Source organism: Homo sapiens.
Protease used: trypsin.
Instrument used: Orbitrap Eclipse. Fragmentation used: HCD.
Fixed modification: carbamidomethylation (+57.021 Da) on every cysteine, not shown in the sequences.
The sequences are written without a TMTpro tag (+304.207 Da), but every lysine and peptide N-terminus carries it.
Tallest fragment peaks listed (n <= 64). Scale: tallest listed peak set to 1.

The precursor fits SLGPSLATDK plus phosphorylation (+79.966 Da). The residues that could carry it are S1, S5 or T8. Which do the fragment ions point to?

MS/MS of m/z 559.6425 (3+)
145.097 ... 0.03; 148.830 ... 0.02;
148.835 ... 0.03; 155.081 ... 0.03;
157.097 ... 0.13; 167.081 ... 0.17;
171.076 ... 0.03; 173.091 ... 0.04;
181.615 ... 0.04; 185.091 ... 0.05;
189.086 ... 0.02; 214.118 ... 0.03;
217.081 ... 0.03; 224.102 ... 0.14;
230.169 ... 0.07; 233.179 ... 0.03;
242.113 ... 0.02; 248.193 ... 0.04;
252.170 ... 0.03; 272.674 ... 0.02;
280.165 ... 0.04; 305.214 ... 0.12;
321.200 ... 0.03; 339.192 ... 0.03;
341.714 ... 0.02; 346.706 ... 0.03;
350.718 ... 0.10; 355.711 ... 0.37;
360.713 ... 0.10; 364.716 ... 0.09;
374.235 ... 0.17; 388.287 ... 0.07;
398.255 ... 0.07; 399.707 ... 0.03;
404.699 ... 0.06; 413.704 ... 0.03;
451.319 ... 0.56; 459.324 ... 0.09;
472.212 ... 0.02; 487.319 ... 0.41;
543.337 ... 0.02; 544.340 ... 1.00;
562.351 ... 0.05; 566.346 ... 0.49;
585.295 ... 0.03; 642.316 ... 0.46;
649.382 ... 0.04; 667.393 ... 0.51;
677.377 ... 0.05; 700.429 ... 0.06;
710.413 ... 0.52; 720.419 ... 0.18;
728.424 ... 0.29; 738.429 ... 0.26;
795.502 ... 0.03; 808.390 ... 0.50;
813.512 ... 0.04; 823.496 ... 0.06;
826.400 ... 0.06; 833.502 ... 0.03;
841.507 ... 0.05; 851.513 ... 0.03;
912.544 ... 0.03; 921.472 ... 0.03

The site that agrees with b1+ at 472.212, b2+ at 585.295 and b3+ at 642.316 is S1 and not S5. Take b3+ at 642.316, y3+ at 667.393 and y4+ at 738.429: this evidence fits S1 and not T8. The site is S1, that is, S[Phospho]LGPSLATDK.

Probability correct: 0.99
Fragment annotation: y1+ = 451.319, y2+ = 566.346, y3+ = 667.393, y4+ = 738.429, y5+ = 851.513, b1+ = 472.212, b2+ = 585.295, b3+ = 642.316, b5+ = 826.400, y3-H2O+ = 649.382, y4-H2O+ = 720.419, y4-H2O++ = 360.713, y5-H2O+ = 833.502, b2-H3PO4+ = 487.319, b3-H3PO4+ = 544.340, b5-H3PO4+ = 728.424, b5-H2O+ = 808.390, b6-H3PO4+ = 841.507, b6-H2O+ = 921.472, b7-H3PO4+ = 912.544, internal-AT-CO = 145.097, internal-GP = 155.081, internal-PS-CO = 157.097, internal-PS-H2O = 167.081, internal-AT = 173.091, internal-PS = 185.091, internal-TD-CO = 189.086, internal-TD = 217.081, internal-GPS-H2O = 224.102, internal-GPS = 242.113, tag ion = 305.214